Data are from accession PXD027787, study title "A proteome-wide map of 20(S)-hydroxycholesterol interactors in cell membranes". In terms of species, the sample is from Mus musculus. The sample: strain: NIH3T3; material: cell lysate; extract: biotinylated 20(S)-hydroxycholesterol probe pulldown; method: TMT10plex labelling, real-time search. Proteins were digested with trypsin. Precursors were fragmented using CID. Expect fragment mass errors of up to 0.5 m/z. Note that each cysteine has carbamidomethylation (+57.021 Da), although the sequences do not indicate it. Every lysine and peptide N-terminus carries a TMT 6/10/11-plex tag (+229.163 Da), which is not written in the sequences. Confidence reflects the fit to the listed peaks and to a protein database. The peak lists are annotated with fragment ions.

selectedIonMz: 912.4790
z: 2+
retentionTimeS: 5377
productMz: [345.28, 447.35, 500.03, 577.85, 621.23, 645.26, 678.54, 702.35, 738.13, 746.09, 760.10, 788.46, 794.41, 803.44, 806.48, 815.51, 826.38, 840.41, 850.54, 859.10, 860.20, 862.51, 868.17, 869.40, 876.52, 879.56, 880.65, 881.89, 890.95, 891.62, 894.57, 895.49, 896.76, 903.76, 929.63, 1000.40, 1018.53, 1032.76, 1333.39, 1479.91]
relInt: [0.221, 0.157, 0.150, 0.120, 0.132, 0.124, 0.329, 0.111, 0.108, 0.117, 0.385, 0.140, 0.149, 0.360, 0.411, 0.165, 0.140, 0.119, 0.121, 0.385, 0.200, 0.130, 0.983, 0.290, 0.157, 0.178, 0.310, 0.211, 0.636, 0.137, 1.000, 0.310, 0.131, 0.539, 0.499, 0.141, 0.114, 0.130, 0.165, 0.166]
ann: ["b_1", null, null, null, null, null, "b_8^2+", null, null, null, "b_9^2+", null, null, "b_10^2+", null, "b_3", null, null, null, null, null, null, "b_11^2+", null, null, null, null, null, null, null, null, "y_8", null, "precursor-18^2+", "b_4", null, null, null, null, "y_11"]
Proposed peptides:
1. DKLNPQSNYSEA: 0.99
Formula: C73[13C]8H128N18[15N]2O27; Calculated monoisotopic mass: 1822.9467 Da; Precursor error: -1.8 ppm; Intensity explained: 38%; Protein's organism: Mus musculus; Observed mass: 1822.943 Da